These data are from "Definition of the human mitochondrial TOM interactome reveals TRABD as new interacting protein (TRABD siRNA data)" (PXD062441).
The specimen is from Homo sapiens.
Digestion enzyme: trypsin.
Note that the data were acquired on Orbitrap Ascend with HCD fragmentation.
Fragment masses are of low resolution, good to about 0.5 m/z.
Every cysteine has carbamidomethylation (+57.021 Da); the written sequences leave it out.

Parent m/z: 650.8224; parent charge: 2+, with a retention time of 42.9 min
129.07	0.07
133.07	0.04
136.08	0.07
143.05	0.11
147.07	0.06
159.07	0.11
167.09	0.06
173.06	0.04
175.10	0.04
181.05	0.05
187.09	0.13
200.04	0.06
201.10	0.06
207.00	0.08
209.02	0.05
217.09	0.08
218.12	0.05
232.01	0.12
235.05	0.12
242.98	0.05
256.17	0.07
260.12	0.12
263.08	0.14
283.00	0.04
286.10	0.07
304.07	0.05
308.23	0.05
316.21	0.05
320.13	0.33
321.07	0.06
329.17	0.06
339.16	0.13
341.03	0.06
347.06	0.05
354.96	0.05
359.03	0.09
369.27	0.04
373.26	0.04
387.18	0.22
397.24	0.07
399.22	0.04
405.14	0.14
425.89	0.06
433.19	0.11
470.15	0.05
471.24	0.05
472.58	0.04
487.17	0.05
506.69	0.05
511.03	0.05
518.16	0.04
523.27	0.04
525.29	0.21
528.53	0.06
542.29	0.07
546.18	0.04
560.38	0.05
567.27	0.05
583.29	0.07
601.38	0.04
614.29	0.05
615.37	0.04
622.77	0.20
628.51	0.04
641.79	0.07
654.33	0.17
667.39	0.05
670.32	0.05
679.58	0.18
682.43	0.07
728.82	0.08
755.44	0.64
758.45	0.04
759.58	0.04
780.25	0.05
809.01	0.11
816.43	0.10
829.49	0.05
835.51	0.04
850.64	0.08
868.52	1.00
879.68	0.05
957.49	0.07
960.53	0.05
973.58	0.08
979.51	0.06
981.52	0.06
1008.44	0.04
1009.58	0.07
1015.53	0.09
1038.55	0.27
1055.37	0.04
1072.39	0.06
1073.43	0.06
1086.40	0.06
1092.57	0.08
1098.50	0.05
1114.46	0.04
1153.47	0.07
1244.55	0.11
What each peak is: [(167.09, "y1-H2O"), (235.05, "a2"), (263.08, "b2"), (320.13, "b3"), (339.16, "y3"), (405.14, "a4"), (433.19, "b4"), (525.29, "y5"), (654.33, "y6"), (755.44, "y7"), (758.45, "b7-H2O"), (868.52, "y8"), (981.52, "y9"), (1038.55, "y10"), (1098.50, "b11-H2O")]
Candidate sequences: {"FDGILTEGEGPR(+10)": "99%"}
Theoretical neutral mass: 1299.6334 Da
Precursor mass error: -2.5 ppm
Cleavages seen: 7 of 11
Precursor neutral mass: 1299.630 Da
Residues the ladder does not order: F1-D2, G8-E9, G10-R12